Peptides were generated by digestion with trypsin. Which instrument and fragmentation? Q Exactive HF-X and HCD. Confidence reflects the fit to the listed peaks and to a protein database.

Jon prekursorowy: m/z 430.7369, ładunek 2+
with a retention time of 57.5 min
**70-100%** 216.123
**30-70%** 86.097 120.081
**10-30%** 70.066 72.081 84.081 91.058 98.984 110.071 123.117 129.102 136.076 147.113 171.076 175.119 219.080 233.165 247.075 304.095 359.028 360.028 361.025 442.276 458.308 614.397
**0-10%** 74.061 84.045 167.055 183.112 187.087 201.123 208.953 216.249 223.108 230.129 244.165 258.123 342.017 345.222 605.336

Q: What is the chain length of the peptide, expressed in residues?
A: 8 residues in total.

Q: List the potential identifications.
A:
- DMGVLIGR: 99%

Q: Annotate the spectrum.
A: V immonium (72.081); L/I immonium (86.097); y1 (175.119); a2 (219.080); b2 (247.075); b3 (304.095); y3 (345.222); y4 (458.308); y6 (614.397)